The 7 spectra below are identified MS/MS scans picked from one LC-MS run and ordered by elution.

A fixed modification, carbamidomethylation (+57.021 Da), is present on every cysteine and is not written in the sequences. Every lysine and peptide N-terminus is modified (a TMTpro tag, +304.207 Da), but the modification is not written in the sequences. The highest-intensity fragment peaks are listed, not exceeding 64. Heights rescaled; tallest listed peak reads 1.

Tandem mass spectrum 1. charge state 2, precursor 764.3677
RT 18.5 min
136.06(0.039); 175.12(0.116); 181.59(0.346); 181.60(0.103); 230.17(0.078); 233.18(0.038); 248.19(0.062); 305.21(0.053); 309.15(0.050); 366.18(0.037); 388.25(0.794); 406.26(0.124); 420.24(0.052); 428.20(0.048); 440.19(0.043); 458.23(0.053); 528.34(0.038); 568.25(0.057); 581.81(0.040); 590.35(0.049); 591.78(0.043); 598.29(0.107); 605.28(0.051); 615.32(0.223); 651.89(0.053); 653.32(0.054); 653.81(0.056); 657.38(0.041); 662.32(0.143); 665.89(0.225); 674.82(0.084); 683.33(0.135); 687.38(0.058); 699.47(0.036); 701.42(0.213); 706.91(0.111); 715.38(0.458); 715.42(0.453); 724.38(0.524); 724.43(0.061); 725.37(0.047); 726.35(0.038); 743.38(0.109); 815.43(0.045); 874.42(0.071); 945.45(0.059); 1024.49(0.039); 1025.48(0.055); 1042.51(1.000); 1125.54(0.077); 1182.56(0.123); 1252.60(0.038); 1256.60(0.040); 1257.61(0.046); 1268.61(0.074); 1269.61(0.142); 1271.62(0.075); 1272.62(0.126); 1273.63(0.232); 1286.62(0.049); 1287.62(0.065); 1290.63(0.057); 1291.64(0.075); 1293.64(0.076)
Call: T(+79.97)PAMQPAGSAGR
Certainty: almost certain, 99%
Peak annotations:
136.06(0.039) = unassigned; 175.12(0.116) = y1; 181.59(0.346) = unassigned; 181.60(0.103) = unassigned; 230.17(0.078) = unassigned; 233.18(0.038) = unassigned; 248.19(0.062) = unassigned; 305.21(0.053) = intact tag; 309.15(0.050) = unassigned; 366.18(0.037) = unassigned; 388.25(0.794) = unassigned; 406.26(0.124) = unassigned; 420.24(0.052) = unassigned; 428.20(0.048) = int(PAMQ); 440.19(0.043) = unassigned; 458.23(0.053) = a1; 528.34(0.038) = unassigned; 568.25(0.057) = unassigned; 581.81(0.040) = unassigned; 590.35(0.049) = unassigned; 591.78(0.043) = unassigned; 598.29(0.107) = y7-17; 605.28(0.051) = unassigned; 615.32(0.223) = y7; 651.89(0.053) = unassigned; 653.32(0.054) = unassigned; 653.81(0.056) = unassigned; 657.38(0.041) = unassigned; 662.32(0.143) = unassigned; 665.89(0.225) = unassigned; 674.82(0.084) = unassigned; 683.33(0.135) = unassigned; 687.38(0.058) = b4-98; 699.47(0.036) = unassigned; 701.42(0.213) = unassigned; 706.91(0.111) = unassigned; 715.38(0.458) = p-98(2+); 715.42(0.453) = unassigned; 724.38(0.524) = unassigned; 724.43(0.061) = unassigned; 725.37(0.047) = y8-18; 726.35(0.038) = y8-17; 743.38(0.109) = y8; 815.43(0.045) = b5-98; 874.42(0.071) = y9; 945.45(0.059) = y10; 1024.49(0.039) = y11-18; 1025.48(0.055) = y11-17; 1042.51(1.000) = y11; 1125.54(0.077) = unassigned; 1182.56(0.123) = unassigned; 1252.60(0.038) = unassigned; 1256.60(0.040) = unassigned; 1257.61(0.046) = unassigned; 1268.61(0.074) = unassigned; 1269.61(0.142) = unassigned; 1271.62(0.075) = unassigned; 1272.62(0.126) = unassigned; 1273.63(0.232) = unassigned; 1286.62(0.049) = unassigned; 1287.62(0.065) = unassigned; 1290.63(0.057) = unassigned; 1291.64(0.075) = unassigned; 1293.64(0.076) = unassigned

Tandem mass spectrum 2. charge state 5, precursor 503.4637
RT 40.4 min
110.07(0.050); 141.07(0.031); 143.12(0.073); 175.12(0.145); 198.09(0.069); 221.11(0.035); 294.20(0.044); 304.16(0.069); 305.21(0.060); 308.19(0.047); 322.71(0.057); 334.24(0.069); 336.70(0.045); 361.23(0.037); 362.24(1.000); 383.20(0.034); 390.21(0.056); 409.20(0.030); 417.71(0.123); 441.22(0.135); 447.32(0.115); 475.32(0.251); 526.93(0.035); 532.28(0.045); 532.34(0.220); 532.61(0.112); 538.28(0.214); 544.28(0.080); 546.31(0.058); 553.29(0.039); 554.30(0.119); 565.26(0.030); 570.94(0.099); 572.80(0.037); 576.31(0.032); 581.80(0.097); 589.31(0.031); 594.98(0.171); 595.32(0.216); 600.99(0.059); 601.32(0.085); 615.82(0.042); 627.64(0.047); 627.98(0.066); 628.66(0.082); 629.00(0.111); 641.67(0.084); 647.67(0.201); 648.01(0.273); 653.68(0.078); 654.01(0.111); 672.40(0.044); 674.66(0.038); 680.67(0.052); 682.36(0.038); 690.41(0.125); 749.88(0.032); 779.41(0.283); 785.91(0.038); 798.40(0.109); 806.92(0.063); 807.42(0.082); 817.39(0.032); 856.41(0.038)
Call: GLGTGLPERPRES(+79.97)PQLHER
Certainty: almost certain, 99%
Peak annotations:
110.07(0.050) = imm(H); 141.07(0.031) = unassigned; 143.12(0.073) = unassigned; 175.12(0.145) = y1; 198.09(0.069) = unassigned; 221.11(0.035) = y3(2+); 294.20(0.044) = unassigned; 304.16(0.069) = y2; 305.21(0.060) = intact tag; 308.19(0.047) = unassigned; 322.71(0.057) = unassigned; 334.24(0.069) = a1; 336.70(0.045) = unassigned; 361.23(0.037) = unassigned; 362.24(1.000) = b1; 383.20(0.034) = int(PER); 390.21(0.056) = y6(2+); 409.20(0.030) = unassigned; 417.71(0.123) = unassigned; 441.22(0.135) = y3; 447.32(0.115) = a2; 475.32(0.251) = b2; 526.93(0.035) = unassigned; 532.28(0.045) = unassigned; 532.34(0.220) = b3; 532.61(0.112) = unassigned; 538.28(0.214) = unassigned; 544.28(0.080) = unassigned; 546.31(0.058) = unassigned; 553.29(0.039) = unassigned; 554.30(0.119) = y4; 565.26(0.030) = unassigned; 570.94(0.099) = y13(3+); 572.80(0.037) = unassigned; 576.31(0.032) = unassigned; 581.80(0.097) = unassigned; 589.31(0.031) = unassigned; 594.98(0.171) = unassigned; 595.32(0.216) = unassigned; 600.99(0.059) = unassigned; 601.32(0.085) = unassigned; 615.82(0.042) = y10-98(2+); 627.64(0.047) = y15(3+); 627.98(0.066) = y15(3+) isotope; 628.66(0.082) = unassigned; 629.00(0.111) = unassigned; 641.67(0.084) = unassigned; 647.67(0.201) = unassigned; 648.01(0.273) = unassigned; 653.68(0.078) = unassigned; 654.01(0.111) = b15(3+); 672.40(0.044) = b5-18; 674.66(0.038) = unassigned; 680.67(0.052) = unassigned; 682.36(0.038) = y5; 690.41(0.125) = b5; 749.88(0.032) = unassigned; 779.41(0.283) = y6; 785.91(0.038) = unassigned; 798.40(0.109) = unassigned; 806.92(0.063) = y13-98(2+); 807.42(0.082) = y13-98(2+) isotope; 817.39(0.032) = unassigned; 856.41(0.038) = unassigned

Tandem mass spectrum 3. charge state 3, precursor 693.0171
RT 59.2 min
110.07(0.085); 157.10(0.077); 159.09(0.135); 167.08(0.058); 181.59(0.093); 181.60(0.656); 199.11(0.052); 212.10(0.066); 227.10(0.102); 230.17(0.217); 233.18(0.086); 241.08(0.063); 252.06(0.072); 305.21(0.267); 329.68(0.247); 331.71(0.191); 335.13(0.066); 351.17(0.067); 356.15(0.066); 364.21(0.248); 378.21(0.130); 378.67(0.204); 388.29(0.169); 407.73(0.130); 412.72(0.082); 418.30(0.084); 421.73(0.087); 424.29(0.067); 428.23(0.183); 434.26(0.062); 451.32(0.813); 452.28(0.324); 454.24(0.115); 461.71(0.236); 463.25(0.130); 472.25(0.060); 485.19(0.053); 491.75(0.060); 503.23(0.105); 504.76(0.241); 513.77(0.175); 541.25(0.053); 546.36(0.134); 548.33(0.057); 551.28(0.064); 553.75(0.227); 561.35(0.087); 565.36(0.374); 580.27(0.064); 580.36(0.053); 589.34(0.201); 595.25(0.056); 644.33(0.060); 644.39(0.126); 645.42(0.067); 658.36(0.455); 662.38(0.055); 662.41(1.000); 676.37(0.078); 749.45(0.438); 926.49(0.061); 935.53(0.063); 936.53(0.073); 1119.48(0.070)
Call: FHS(+79.97)PSTTWSPNK
Certainty: almost certain, 99%
Peak annotations:
110.07(0.085) = imm(H); 157.10(0.077) = unassigned; 159.09(0.135) = imm(W); 167.08(0.058) = unassigned; 181.59(0.093) = unassigned; 181.60(0.656) = unassigned; 199.11(0.052) = unassigned; 212.10(0.066) = int(PN); 227.10(0.102) = unassigned; 230.17(0.217) = unassigned; 233.18(0.086) = unassigned; 241.08(0.063) = unassigned; 252.06(0.072) = unassigned; 305.21(0.267) = intact tag; 329.68(0.247) = b3-98(2+); 331.71(0.191) = y3(2+); 335.13(0.066) = unassigned; 351.17(0.067) = unassigned; 356.15(0.066) = unassigned; 364.21(0.248) = unassigned; 378.21(0.130) = b4-98(2+); 378.67(0.204) = b3(2+); 388.29(0.169) = unassigned; 407.73(0.130) = unassigned; 412.72(0.082) = unassigned; 418.30(0.084) = unassigned; 421.73(0.087) = b5-98(2+); 424.29(0.067) = a1; 428.23(0.183) = unassigned; 434.26(0.062) = unassigned; 451.32(0.813) = y1; 452.28(0.324) = b1; 454.24(0.115) = unassigned; 461.71(0.236) = b5-18(2+); 463.25(0.130) = unassigned; 472.25(0.060) = b6-98(2+); 485.19(0.053) = unassigned; 491.75(0.060) = unassigned; 503.23(0.105) = unassigned; 504.76(0.241) = unassigned; 513.77(0.175) = unassigned; 541.25(0.053) = unassigned; 546.36(0.134) = unassigned; 548.33(0.057) = y2-17; 551.28(0.064) = unassigned; 553.75(0.227) = unassigned; 561.35(0.087) = a2; 565.36(0.374) = y2; 580.27(0.064) = unassigned; 580.36(0.053) = unassigned; 589.34(0.201) = b2; 595.25(0.056) = unassigned; 644.33(0.060) = unassigned; 644.39(0.126) = unassigned; 645.42(0.067) = unassigned; 658.36(0.455) = b3-98; 662.38(0.055) = unassigned; 662.41(1.000) = y3; 676.37(0.078) = unassigned; 749.45(0.438) = y4; 926.49(0.061) = unassigned; 935.53(0.063) = y5; 936.53(0.073) = y5 isotope; 1119.48(0.070) = unassigned

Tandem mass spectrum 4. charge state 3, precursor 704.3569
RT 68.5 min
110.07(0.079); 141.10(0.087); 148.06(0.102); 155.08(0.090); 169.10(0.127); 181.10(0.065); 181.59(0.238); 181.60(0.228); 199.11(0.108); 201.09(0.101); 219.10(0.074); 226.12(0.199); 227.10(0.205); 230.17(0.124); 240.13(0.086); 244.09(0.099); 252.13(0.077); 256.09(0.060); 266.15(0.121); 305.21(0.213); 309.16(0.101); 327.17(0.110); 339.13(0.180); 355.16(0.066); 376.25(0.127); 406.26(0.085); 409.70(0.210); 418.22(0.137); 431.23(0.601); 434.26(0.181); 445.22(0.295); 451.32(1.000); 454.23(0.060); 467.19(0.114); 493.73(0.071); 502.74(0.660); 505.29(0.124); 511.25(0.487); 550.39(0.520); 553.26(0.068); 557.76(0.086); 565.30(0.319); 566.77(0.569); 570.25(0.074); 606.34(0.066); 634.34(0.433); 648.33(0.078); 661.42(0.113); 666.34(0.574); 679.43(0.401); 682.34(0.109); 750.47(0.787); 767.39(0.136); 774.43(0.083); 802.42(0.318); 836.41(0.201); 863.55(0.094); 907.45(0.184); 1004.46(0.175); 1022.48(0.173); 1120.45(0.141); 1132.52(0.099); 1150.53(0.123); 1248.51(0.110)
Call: EMTTS(+79.97)ADQIAEVK
Certainty: almost certain, 98%
Peak annotations:
110.07(0.079) = unassigned; 141.10(0.087) = unassigned; 148.06(0.102) = unassigned; 155.08(0.090) = unassigned; 169.10(0.127) = unassigned; 181.10(0.065) = unassigned; 181.59(0.238) = unassigned; 181.60(0.228) = unassigned; 199.11(0.108) = unassigned; 201.09(0.101) = unassigned; 219.10(0.074) = unassigned; 226.12(0.199) = unassigned; 227.10(0.205) = unassigned; 230.17(0.124) = unassigned; 240.13(0.086) = unassigned; 244.09(0.099) = unassigned; 252.13(0.077) = unassigned; 256.09(0.060) = unassigned; 266.15(0.121) = unassigned; 305.21(0.213) = intact tag; 309.16(0.101) = unassigned; 327.17(0.110) = unassigned; 339.13(0.180) = unassigned; 355.16(0.066) = unassigned; 376.25(0.127) = unassigned; 406.26(0.085) = a1; 409.70(0.210) = unassigned; 418.22(0.137) = unassigned; 431.23(0.601) = unassigned; 434.26(0.181) = b1; 445.22(0.295) = unassigned; 451.32(1.000) = y1; 454.23(0.060) = unassigned; 467.19(0.114) = unassigned; 493.73(0.071) = unassigned; 502.74(0.660) = unassigned; 505.29(0.124) = unassigned; 511.25(0.487) = unassigned; 550.39(0.520) = y2; 553.26(0.068) = unassigned; 557.76(0.086) = unassigned; 565.30(0.319) = b2; 566.77(0.569) = unassigned; 570.25(0.074) = unassigned; 606.34(0.066) = unassigned; 634.34(0.433) = unassigned; 648.33(0.078) = b3-18; 661.42(0.113) = y3-18; 666.34(0.574) = b3; 679.43(0.401) = y3; 682.34(0.109) = unassigned; 750.47(0.787) = y4; 767.39(0.136) = b4; 774.43(0.083) = unassigned; 802.42(0.318) = unassigned; 836.41(0.201) = b5-98; 863.55(0.094) = y5; 907.45(0.184) = b6-98; 1004.46(0.175) = unassigned; 1022.48(0.173) = b7-98; 1120.45(0.141) = b7; 1132.52(0.099) = unassigned; 1150.53(0.123) = b8-98; 1248.51(0.110) = b8

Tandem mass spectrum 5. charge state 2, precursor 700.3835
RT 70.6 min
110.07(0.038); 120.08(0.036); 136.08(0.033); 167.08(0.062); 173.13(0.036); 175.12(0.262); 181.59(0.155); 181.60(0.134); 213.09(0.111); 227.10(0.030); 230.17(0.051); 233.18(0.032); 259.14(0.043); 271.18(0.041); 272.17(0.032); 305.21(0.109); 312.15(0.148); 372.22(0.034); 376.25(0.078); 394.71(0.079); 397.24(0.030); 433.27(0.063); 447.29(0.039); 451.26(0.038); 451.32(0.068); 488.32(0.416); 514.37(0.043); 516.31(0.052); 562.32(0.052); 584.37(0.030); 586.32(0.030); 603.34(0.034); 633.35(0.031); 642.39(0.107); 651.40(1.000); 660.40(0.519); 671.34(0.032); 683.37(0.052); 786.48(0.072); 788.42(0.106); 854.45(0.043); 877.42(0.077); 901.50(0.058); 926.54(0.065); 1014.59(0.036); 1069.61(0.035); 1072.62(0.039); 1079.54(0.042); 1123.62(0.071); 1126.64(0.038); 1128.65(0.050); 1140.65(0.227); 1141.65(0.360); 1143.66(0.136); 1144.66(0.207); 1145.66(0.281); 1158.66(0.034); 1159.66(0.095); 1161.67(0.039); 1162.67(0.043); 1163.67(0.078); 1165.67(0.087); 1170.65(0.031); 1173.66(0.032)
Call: AAS(+79.97)SANLLLR
Certainty: almost certain, 99%
Peak annotations:
110.07(0.038) = unassigned; 120.08(0.036) = unassigned; 136.08(0.033) = unassigned; 167.08(0.062) = unassigned; 173.13(0.036) = unassigned; 175.12(0.262) = y1; 181.59(0.155) = unassigned; 181.60(0.134) = unassigned; 213.09(0.111) = unassigned; 227.10(0.030) = unassigned; 230.17(0.051) = unassigned; 233.18(0.032) = unassigned; 259.14(0.043) = unassigned; 271.18(0.041) = y2-17; 272.17(0.032) = unassigned; 305.21(0.109) = intact tag; 312.15(0.148) = unassigned; 372.22(0.034) = unassigned; 376.25(0.078) = b1; 394.71(0.079) = unassigned; 397.24(0.030) = unassigned; 433.27(0.063) = unassigned; 447.29(0.039) = b2; 451.26(0.038) = unassigned; 451.32(0.068) = unassigned; 488.32(0.416) = unassigned; 514.37(0.043) = y4; 516.31(0.052) = b3-98; 562.32(0.052) = unassigned; 584.37(0.030) = unassigned; 586.32(0.030) = unassigned; 603.34(0.034) = b4-98; 633.35(0.031) = unassigned; 642.39(0.107) = unassigned; 651.40(1.000) = p-98(2+); 660.40(0.519) = unassigned; 671.34(0.032) = unassigned; 683.37(0.052) = unassigned; 786.48(0.072) = y7; 788.42(0.106) = b6-98; 854.45(0.043) = unassigned; 877.42(0.077) = unassigned; 901.50(0.058) = b7-98; 926.54(0.065) = y9-98; 1014.59(0.036) = b8-98; 1069.61(0.035) = unassigned; 1072.62(0.039) = unassigned; 1079.54(0.042) = unassigned; 1123.62(0.071) = unassigned; 1126.64(0.038) = unassigned; 1128.65(0.050) = unassigned; 1140.65(0.227) = unassigned; 1141.65(0.360) = unassigned; 1143.66(0.136) = unassigned; 1144.66(0.207) = unassigned; 1145.66(0.281) = unassigned; 1158.66(0.034) = unassigned; 1159.66(0.095) = unassigned; 1161.67(0.039) = unassigned; 1162.67(0.043) = unassigned; 1163.67(0.078) = unassigned; 1165.67(0.087) = unassigned; 1170.65(0.031) = unassigned; 1173.66(0.032) = unassigned

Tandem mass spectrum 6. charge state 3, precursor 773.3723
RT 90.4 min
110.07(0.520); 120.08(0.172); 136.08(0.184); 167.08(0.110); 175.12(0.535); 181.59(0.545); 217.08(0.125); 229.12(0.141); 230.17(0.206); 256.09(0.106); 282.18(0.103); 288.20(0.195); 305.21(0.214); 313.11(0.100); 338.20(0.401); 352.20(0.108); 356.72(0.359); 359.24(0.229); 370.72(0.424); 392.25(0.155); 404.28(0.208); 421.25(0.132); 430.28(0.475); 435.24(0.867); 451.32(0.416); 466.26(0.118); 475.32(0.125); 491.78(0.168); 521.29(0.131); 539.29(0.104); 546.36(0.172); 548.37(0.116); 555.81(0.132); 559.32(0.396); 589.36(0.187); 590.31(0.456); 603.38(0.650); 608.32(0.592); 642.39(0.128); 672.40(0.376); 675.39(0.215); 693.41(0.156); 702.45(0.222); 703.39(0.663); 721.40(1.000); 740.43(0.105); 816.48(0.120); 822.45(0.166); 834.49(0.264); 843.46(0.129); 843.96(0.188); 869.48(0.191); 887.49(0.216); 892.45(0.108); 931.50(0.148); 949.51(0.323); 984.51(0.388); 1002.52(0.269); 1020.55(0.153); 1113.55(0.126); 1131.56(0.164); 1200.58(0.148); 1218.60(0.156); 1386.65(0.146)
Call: SESLIDAS(+79.97)EDSQLEAAIR
Certainty: highly likely, 95%
Next best: SESLIDASEDS(+79.97)QLEAAIR, less likely, 5%
Peak annotations, taking the likeliest candidate:
110.07(0.520) = unassigned; 120.08(0.172) = unassigned; 136.08(0.184) = unassigned; 167.08(0.110) = unassigned; 175.12(0.535) = y1; 181.59(0.545) = unassigned; 217.08(0.125) = int(ES); 229.12(0.141) = int(ID); 230.17(0.206) = unassigned; 256.09(0.106) = unassigned; 282.18(0.103) = unassigned; 288.20(0.195) = y2; 305.21(0.214) = intact tag; 313.11(0.100) = unassigned; 338.20(0.401) = unassigned; 352.20(0.108) = unassigned; 356.72(0.359) = unassigned; 359.24(0.229) = y3; 370.72(0.424) = unassigned; 392.25(0.155) = b1; 404.28(0.208) = unassigned; 421.25(0.132) = unassigned; 430.28(0.475) = y4; 435.24(0.867) = y8-18(2+); 451.32(0.416) = unassigned; 466.26(0.118) = unassigned; 475.32(0.125) = unassigned; 491.78(0.168) = unassigned; 521.29(0.131) = b2; 539.29(0.104) = unassigned; 546.36(0.172) = unassigned; 548.37(0.116) = unassigned; 555.81(0.132) = unassigned; 559.32(0.396) = y5; 589.36(0.187) = unassigned; 590.31(0.456) = b3-18; 603.38(0.650) = unassigned; 608.32(0.592) = b3; 642.39(0.128) = unassigned; 672.40(0.376) = y6; 675.39(0.215) = unassigned; 693.41(0.156) = a4; 702.45(0.222) = unassigned; 703.39(0.663) = b4-18; 721.40(1.000) = b4; 740.43(0.105) = unassigned; 816.48(0.120) = b5-18; 822.45(0.166) = unassigned; 834.49(0.264) = b5; 843.46(0.129) = unassigned; 843.96(0.188) = unassigned; 869.48(0.191) = y8-18; 887.49(0.216) = y8; 892.45(0.108) = unassigned; 931.50(0.148) = b6-18; 949.51(0.323) = b6; 984.51(0.388) = y9-18; 1002.52(0.269) = y9; 1020.55(0.153) = b7; 1113.55(0.126) = y10-18; 1131.56(0.164) = y10; 1200.58(0.148) = y11-98; 1218.60(0.156) = unassigned; 1386.65(0.146) = y13-98

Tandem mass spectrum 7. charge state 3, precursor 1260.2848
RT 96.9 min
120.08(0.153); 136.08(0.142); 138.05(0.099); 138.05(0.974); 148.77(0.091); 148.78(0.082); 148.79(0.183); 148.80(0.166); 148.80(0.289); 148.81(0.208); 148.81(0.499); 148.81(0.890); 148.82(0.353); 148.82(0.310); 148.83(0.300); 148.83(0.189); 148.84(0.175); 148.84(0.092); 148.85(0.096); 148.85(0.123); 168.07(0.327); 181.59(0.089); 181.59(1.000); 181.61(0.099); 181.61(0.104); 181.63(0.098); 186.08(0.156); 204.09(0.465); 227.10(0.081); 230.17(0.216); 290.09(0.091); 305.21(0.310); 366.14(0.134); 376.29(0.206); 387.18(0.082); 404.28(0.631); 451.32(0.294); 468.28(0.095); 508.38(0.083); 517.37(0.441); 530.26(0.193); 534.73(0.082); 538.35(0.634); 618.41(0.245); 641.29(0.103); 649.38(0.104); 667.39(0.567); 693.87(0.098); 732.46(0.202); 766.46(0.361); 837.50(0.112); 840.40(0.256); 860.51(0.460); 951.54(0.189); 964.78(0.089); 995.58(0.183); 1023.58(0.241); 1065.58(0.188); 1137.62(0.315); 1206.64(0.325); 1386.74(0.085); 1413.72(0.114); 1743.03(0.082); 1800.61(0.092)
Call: VITNQYNS(+79.97)PTGLYSSENISNFNNAVESK
Certainty: highly likely, 90%
Peak annotations:
120.08(0.153) = imm(F); 136.08(0.142) = imm(Y); 138.05(0.099) = unassigned; 138.05(0.974) = unassigned; 148.77(0.091) = unassigned; 148.78(0.082) = unassigned; 148.79(0.183) = unassigned; 148.80(0.166) = unassigned; 148.80(0.289) = unassigned; 148.81(0.208) = unassigned; 148.81(0.499) = unassigned; 148.81(0.890) = unassigned; 148.82(0.353) = unassigned; 148.82(0.310) = unassigned; 148.83(0.300) = unassigned; 148.83(0.189) = unassigned; 148.84(0.175) = unassigned; 148.84(0.092) = unassigned; 148.85(0.096) = unassigned; 148.85(0.123) = unassigned; 168.07(0.327) = unassigned; 181.59(0.089) = unassigned; 181.59(1.000) = unassigned; 181.61(0.099) = unassigned; 181.61(0.104) = unassigned; 181.63(0.098) = unassigned; 186.08(0.156) = unassigned; 204.09(0.465) = unassigned; 227.10(0.081) = unassigned; 230.17(0.216) = unassigned; 290.09(0.091) = unassigned; 305.21(0.310) = intact tag; 366.14(0.134) = unassigned; 376.29(0.206) = a1; 387.18(0.082) = int(AVES); 404.28(0.631) = b1; 451.32(0.294) = y1; 468.28(0.095) = unassigned; 508.38(0.083) = unassigned; 517.37(0.441) = b2; 530.26(0.193) = unassigned; 534.73(0.082) = unassigned; 538.35(0.634) = y2; 618.41(0.245) = b3; 641.29(0.103) = unassigned; 649.38(0.104) = y3-18; 667.39(0.567) = y3; 693.87(0.098) = unassigned; 732.46(0.202) = b4; 766.46(0.361) = y4; 837.50(0.112) = y5; 840.40(0.256) = unassigned; 860.51(0.460) = b5; 951.54(0.189) = y6; 964.78(0.089) = unassigned; 995.58(0.183) = a6; 1023.58(0.241) = b6; 1065.58(0.188) = y7; 1137.62(0.315) = b7; 1206.64(0.325) = b8-98; 1386.74(0.085) = unassigned; 1413.72(0.114) = y10; 1743.03(0.082) = unassigned; 1800.61(0.092) = unassigned

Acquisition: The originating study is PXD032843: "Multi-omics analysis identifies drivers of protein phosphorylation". This sample is of Mus musculus origin. The study asks which genetic factors drive protein phosphorylation across genetically diverse mice. Heart, kidney and liver from one male and one female mouse of each of 58 Collaborative Cross strains were profiled for proteins, phosphopeptides and transcripts. Phosphorylation QTL were mapped and mediation analysis identified kinases and other regulators. Each run is a TMT multiplex of many mice. Urea lysis, reduction/alkylation, Lys-C/trypsin digestion, TMT16plex (heart, kidney) or TMT11plex (liver) labelling with pooled reference channel, Fe-NTA phosphopeptide enrichment; nanoLC on Orbitrap Eclipse/Lumos, SPS-MS3, FAIMS. The sample: strain: Collaborative Cross strains (mixed in multiplex); material: heart; treatment: fasted 6 hours; extract: Fe-NTA phosphopeptide enrichment; multiplexed samples: male and female mice of 58 Collaborative Cross strains plus pooled reference. The digestion used trypsin. The fragments were produced by HCD.